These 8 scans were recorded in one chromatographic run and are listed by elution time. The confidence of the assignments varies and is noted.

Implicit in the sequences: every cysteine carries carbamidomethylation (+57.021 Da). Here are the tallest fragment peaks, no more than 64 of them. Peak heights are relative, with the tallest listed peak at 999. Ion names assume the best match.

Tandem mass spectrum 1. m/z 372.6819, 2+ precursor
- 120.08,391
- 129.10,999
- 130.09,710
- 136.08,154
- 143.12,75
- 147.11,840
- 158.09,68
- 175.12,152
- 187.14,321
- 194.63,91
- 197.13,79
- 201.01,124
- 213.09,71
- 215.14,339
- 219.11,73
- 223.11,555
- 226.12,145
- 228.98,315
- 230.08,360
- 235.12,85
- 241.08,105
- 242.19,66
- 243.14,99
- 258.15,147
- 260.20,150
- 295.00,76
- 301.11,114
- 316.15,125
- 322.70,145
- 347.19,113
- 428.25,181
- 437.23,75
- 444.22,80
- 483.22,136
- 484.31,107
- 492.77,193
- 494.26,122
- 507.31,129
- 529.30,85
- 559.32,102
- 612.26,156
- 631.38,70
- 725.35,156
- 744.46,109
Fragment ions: none
Candidate: none found

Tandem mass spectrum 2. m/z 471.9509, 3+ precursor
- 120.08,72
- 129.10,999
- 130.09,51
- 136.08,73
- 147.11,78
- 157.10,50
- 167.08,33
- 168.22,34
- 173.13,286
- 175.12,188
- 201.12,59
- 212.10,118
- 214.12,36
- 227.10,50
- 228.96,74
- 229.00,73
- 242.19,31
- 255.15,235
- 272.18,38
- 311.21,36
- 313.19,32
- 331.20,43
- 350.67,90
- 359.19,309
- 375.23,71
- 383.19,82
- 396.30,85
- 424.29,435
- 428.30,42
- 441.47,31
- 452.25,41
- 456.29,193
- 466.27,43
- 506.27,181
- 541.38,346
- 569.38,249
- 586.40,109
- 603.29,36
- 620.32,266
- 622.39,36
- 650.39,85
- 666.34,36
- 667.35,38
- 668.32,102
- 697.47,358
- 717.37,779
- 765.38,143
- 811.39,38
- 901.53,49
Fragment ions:
| m/z | ion |
|---|---|
| 175.12 | y1 |
| 350.67 | y6-NH3++ |
| 359.19 | y6++ |
| 375.23 | y3 |
| 428.30 | a4 |
| 456.29 | b4 |
| 466.27 | precursor-NH3+++ |
| 506.27 | y4 |
| 541.38 | a5 |
| 569.38 | b5 |
| 603.29 | y5-NH3 |
| 620.32 | y5 |
| 697.47 | b6 |
| 717.37 | y6 |
Candidate: RLVSLKPNMSLR
Match probability: 98%
Modified residues: none
Cleavages seen: 7 of 11
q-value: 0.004

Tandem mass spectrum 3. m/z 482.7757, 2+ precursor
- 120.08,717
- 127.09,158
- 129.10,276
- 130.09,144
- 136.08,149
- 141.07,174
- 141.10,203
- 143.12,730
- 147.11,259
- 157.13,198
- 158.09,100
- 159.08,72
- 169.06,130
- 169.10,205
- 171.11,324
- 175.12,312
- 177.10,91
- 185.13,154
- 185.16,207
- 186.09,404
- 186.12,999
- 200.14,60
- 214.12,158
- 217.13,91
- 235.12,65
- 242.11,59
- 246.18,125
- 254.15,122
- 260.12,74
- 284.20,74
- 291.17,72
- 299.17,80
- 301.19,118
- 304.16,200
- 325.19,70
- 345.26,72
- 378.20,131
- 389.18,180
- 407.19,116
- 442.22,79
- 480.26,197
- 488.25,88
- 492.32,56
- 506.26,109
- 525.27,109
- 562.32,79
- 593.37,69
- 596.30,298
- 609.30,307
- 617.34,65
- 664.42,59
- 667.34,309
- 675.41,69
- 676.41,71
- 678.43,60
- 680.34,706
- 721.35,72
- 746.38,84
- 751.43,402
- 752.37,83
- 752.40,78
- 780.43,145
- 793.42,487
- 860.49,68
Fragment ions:
| m/z | ion |
|---|---|
| 120.08 | immonium F |
| 129.10 | y1-H2O |
| 130.09 | y1-NH3 |
| 147.11 | y1 |
| 186.12 | a2 |
| 214.12 | b2 |
| 242.11 | int. SAT-H2O |
| 246.18 | y2 |
| 260.12 | int. SAT |
| 407.19 | int. SATF |
| 492.32 | y4 |
| 593.37 | y5 |
| 751.43 | y7 |
Candidate: NVSATFVVK
Match probability: 90%
Modified residues: none
Cleavages seen: 5 of 8
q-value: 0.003
Probable second peptide in the scan: AVIAESFAR/2 at m/z 482.27, with b2 171.11, y1 175.12, b3 284.20, y4 480.26, y5 609.30, y6 680.34, y7 793.42

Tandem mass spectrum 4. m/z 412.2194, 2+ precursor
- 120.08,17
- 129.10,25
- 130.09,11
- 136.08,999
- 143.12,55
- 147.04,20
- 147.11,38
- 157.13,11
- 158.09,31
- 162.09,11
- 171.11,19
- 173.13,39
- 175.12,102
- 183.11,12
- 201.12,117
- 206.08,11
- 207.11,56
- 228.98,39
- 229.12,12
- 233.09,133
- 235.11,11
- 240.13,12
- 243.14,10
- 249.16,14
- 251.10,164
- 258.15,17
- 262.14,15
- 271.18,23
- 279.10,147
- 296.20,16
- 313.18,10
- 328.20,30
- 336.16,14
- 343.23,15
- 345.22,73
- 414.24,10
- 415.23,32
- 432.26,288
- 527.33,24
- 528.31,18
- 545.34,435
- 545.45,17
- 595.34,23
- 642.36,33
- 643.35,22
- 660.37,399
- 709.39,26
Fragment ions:
| m/z | ion |
|---|---|
| 136.08 | immonium Y |
| 143.12 | int. GI-CO |
| 158.09 | y1-NH3 |
| 171.11 | int. GI |
| 173.13 | int. LS-CO |
| 175.12 | y1 |
| 183.11 | int. LS-H2O |
| 201.12 | int. LS |
| 229.12 | int. DL |
| 240.13 | int. LSG-H2O |
| 251.10 | a2 |
| 258.15 | int. LSG |
| 271.18 | y2-NH3 |
| 279.10 | b2 |
| 328.20 | y3-NH3 |
| 345.22 | y3 |
| 414.24 | y4-H2O |
| 415.23 | y4-NH3 |
| 432.26 | y4 |
| 527.33 | y5-H2O |
| 528.31 | y5-NH3 |
| 545.34 | y5 |
| 642.36 | y6-H2O |
| 660.37 | y6 |
Candidate: YDLSGIR
Match probability: 90%
Modified residues: none
Cleavages seen: 5 of 6
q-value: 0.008

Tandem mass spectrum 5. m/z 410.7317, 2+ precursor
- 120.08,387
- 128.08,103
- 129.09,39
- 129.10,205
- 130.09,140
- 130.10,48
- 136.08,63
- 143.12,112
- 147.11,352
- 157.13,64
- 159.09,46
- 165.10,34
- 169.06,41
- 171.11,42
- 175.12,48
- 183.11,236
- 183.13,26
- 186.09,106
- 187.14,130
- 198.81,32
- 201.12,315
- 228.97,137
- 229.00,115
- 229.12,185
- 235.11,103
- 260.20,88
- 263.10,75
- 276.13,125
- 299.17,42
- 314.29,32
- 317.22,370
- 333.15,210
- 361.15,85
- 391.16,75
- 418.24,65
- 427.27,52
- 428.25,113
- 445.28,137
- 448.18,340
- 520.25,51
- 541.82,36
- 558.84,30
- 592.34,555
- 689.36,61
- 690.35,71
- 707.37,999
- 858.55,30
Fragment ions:
| m/z | ion |
|---|---|
| 120.08 | immonium F |
| 129.10 | y1-H2O |
| 130.09 | y1-NH3 |
| 143.12 | int. GI-CO |
| 147.11 | y1 |
| 171.11 | int. GI |
| 186.09 | int. QG |
| 201.12 | a2 |
| 229.12 | b2 |
| 235.11 | int. DF-CO |
| 260.20 | y2 |
| 263.10 | int. DF |
| 276.13 | int. FQ |
| 299.17 | int. QGI |
| 317.22 | y3 |
| 333.15 | int. FQG |
| 391.16 | int. DFQ |
| 427.27 | y4-H2O |
| 428.25 | y4-NH3 |
| 445.28 | y4 |
| 448.18 | int. DFQG |
| 592.34 | y5 |
| 689.36 | y6-H2O |
| 690.35 | y6-NH3 |
| 707.37 | y6 |
Candidate: LDFQGIK
Match probability: 98%
Modified residues: none
Cleavages seen: 6 of 6
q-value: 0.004

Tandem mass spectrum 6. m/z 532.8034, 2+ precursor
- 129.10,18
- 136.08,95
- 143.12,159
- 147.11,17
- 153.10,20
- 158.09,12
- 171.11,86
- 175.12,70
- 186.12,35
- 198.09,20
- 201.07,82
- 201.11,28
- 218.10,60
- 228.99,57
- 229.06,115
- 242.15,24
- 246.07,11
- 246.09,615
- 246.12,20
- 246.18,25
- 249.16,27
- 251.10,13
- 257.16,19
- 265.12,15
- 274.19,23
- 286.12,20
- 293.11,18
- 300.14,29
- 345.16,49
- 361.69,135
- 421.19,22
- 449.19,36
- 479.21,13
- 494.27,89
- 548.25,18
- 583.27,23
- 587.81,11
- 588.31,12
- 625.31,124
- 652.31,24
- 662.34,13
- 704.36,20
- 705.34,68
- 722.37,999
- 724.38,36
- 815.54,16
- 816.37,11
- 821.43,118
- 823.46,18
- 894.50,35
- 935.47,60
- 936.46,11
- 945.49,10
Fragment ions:
| m/z | ion |
|---|---|
| 129.10 | y1-H2O |
| 136.08 | immonium Y |
| 143.12 | a2 |
| 147.11 | y1 |
| 153.10 | b2-H2O |
| 171.11 | b2 |
| 242.15 | b3 |
| 246.18 | y2 |
| 724.38 | y6 |
| 823.46 | y7 |
| 894.50 | y8 |
Candidate: AVAVSYIDVK
Match probability: 65%

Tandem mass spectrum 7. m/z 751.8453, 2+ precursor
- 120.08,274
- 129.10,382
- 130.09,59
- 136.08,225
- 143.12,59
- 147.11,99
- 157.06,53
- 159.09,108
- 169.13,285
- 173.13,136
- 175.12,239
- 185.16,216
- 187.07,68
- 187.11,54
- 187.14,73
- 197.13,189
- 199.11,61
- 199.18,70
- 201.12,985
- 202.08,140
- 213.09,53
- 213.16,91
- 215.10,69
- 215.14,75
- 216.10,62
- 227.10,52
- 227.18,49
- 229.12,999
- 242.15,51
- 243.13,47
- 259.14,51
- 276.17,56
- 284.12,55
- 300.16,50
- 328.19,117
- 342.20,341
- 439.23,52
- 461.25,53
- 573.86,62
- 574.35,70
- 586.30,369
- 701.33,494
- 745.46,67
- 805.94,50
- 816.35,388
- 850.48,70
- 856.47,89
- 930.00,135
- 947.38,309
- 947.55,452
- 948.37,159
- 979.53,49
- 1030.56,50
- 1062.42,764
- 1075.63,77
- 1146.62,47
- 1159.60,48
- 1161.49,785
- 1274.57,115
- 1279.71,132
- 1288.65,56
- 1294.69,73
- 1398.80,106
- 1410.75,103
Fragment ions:
| m/z | ion |
|---|---|
| 120.08 | immonium F |
| 136.08 | immonium Y |
| 175.12 | y1 |
| 185.16 | int. IV-CO |
| 187.11 | int. VD-CO |
| 199.18 | int. LI-CO |
| 201.12 | a2 |
| 213.16 | int. IV |
| 215.10 | int. VD |
| 227.18 | int. LI |
| 229.12 | b2 |
| 328.19 | int. IVD |
| 342.20 | b3 |
| 1062.42 | y8 |
| 1161.49 | y9 |
| 1274.57 | y10 |
Candidate: DLIVDM(+15.99)DEFYAR
Match probability: 75%

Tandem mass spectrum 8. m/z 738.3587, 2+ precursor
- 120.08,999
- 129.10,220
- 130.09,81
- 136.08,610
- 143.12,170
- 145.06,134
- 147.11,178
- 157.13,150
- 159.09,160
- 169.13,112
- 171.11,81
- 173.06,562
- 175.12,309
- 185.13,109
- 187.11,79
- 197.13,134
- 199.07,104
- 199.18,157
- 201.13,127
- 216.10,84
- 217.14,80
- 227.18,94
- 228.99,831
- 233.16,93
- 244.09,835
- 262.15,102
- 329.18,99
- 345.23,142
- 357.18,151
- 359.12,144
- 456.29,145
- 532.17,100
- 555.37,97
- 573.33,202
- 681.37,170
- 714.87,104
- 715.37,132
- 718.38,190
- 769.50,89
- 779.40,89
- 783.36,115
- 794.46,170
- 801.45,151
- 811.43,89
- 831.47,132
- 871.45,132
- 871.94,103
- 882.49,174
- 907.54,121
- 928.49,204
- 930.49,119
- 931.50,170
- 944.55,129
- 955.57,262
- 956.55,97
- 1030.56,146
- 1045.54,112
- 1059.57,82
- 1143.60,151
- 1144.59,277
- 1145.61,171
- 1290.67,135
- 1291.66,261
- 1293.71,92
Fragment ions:
| m/z | ion |
|---|---|
| 175.12 | y1 |
| 262.15 | y2 |
| 532.17 | b4 |
| 718.38 | y6 |
| 831.47 | y7 |
| 944.55 | y8 |
| 1059.57 | y9 |
Candidate: (+42.01)-MDQDLLDDLLSR
Match probability: 75%

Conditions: Sample conditions: organism: Metallosphaera javensis; material: whole cells; treatment: none (host monoculture). The peptides come from proteins digested with trypsin. Spectra were recorded on Orbitrap Exploris 480 using HCD fragmentation.